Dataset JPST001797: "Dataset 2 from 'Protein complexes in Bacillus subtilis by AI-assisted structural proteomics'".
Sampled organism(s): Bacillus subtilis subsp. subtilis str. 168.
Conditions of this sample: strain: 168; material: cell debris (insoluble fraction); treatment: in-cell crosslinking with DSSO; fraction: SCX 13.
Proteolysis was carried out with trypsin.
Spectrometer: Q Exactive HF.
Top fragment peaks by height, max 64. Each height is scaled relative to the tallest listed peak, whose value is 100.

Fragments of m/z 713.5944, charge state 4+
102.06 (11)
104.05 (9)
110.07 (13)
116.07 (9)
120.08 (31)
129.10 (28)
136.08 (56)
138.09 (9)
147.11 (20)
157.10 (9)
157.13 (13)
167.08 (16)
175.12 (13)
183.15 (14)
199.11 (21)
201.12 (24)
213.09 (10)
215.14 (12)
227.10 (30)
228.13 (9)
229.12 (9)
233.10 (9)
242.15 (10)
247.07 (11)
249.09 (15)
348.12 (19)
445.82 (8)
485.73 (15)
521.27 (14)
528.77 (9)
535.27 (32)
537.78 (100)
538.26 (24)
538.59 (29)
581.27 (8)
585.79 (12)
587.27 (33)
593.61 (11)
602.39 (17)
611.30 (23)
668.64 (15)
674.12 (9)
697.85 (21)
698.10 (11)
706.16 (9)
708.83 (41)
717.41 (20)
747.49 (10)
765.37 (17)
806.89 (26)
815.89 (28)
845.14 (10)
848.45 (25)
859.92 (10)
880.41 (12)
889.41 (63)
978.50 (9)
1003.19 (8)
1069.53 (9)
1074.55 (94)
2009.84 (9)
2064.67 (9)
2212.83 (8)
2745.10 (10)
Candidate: YKEHSPDLVTMDITM(ox)PEMDGITALK
Posterior probability: 0.90
Modified residues: oxidation on M15
Formula: C123H199N29O42S3
Calculated monoisotopic mass: 2850.3490 Da
Precursor error: -0.2 ppm
Intensity explained: 68%
Backbone bonds with an ion: 11 of 24
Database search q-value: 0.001
From protein: Chemotaxis protein CheY (cheY, P24072)
Position in protein: 43-67
Neutral mass: 2850.348 Da
Order not fixed by the main ion series: Y1-L8, M11-D12, P16-E17, G20-L24
Ions assigned: 102.06 [immonium E]; 104.05 [immonium M]; 110.07 [immonium H]; 129.10 [y1-18]; 136.08 [immonium Y]; 147.11 [y1]; 199.11 [PE-28 internal]; 201.12 [VT internal]; 213.09 [PD internal]; 215.14 [IT internal]; 227.10 [PE internal]; 229.12 [DL internal]; 233.10 [TM internal]; 247.07 [MD internal]; 249.09 [TM(ox) internal]; 348.12 [TMD internal]; 485.73 [b8^2]; 528.77 [y10-18^2]; 535.27 [b9^2]; 537.78 [y10^2]; 585.79 [b10^2]; 602.39 [y6]; 611.30 [y11^2]; 668.64 [b17^3]; 708.83 [b12^2]; 717.41 [y7]; 765.37 [b13^2]; 806.89 [b14-18^2]; 815.89 [b14^2]; 848.45 [y8]; 880.41 [b15-18^2]; 889.41 [b15^2]; 1069.53 [b9]; 1074.55 [y10]